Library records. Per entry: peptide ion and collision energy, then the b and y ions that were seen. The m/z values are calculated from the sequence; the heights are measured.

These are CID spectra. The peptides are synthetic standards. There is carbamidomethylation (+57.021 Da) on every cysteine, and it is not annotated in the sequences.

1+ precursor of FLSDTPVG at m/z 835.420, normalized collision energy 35
261.160 2 b2+
272.160 18 y3+
348.192 2 b3+
373.208 8 y4+
463.219 4 b4+
488.235 1 y5+
564.266 100 b5+
575.267 9 y6+
661.319 4 b6+
688.351 1 y7+
760.388 42 b7+

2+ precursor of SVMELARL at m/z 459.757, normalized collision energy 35
132.102 1 y1+
187.108 28 b2+
288.203 14 y2+
301.187 1 y5++
318.148 9 b3+
359.240 33 y3+
366.707 75 y6++
394.210 61 b7++
416.241 6 y7++
447.191 15 b4+
472.324 25 y4+
560.275 14 b5+
601.367 36 y5+
631.312 9 b6+
732.407 100 y6+
787.413 28 b7+

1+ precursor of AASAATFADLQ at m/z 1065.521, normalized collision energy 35
593.293 11 y5+
620.304 14 b7+
691.341 11 b8+
694.341 12 y6+
765.378 6 y7+
806.368 50 b9+
836.415 5 y8+
919.452 100 b10+
923.447 9 y9+

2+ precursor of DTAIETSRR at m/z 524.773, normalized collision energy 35
175.119 3 y1+
260.154 2 y4++
288.119 3 b3+
381.217 3 y6++
401.203 3 b4+
416.735 5 y7++
467.259 100 y8++
519.300 3 y4+
631.293 8 b6+
648.342 2 y5+
874.427 5 b8+

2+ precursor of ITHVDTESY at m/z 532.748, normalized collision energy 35
182.081 57 y1+
269.113 62 y2+
352.198 4 b3+
398.156 5 y3+
442.211 27 b8++
451.266 11 b4+
499.203 5 y4+
566.293 11 b5+
614.230 5 y5+
667.341 11 b6+
713.299 3 y6+
796.384 92 b7+
850.358 1 y7+
883.416 100 b8+